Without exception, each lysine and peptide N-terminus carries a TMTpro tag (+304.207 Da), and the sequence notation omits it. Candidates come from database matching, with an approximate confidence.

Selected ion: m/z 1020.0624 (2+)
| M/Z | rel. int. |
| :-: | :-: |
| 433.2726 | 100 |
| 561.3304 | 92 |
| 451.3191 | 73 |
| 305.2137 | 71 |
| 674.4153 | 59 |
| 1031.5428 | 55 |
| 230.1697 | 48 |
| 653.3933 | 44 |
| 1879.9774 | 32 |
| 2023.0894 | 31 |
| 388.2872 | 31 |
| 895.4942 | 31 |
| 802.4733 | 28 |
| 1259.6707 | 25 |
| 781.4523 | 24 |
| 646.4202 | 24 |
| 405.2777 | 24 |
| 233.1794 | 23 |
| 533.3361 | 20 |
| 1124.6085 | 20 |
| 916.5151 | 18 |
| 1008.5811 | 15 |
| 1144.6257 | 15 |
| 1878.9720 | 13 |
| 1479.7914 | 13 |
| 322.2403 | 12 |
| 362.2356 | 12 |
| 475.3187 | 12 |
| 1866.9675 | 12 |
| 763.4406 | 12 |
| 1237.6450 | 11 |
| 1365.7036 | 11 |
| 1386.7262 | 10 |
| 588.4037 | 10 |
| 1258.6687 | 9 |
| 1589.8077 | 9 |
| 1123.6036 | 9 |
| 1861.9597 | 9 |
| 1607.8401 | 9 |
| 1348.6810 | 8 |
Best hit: QQIQNDLNQW(ox)K, high, 90%
Modifications: oxidation on W10
Elemental formula: C77[13C]14H145N21[15N]4O27
Calculated monoisotopic mass: 2038.1093 Da
Share of listed intensity explained: 71%
Backbone bonds with an ion: 10 of 10
From protein: Desmoplakin (Dsp, E9Q557)
Taxon: Mus musculus
Measured neutral mass: 2038.110 Da
Peak annotations:
- 305.2137: intact tag
- 405.2777: a1+
- 433.2726: b1+
- 451.3191: y1+
- 533.3361: a2+
- 561.3304: b2+
- 646.4202: a3+
- 653.3933: y2+
- 674.4153: b3+
- 763.4406: y3-H2O+
- 781.4523: y3+
- 802.4733: b4+
- 895.4942: y4+
- 916.5151: b5+
- 1008.5811: y5+
- 1031.5428: b6+
- 1123.6036: y6+
- 1144.6257: b7+
- 1237.6450: y7+
- 1258.6687: b8+
- 1348.6810: y8-NH3+
- 1365.7036: y8+
- 1386.7262: b9+
- 1589.8077: y10-NH3+

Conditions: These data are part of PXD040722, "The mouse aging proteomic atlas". The sample is from Mus musculus. Sample conditions: strain: C57BL/6J; genotype: wild type; mixed in run: ages 6, 15, 24 and 30 months. Peptides were produced with trypsin as the protease. Instrument = Orbitrap Fusion Lumos.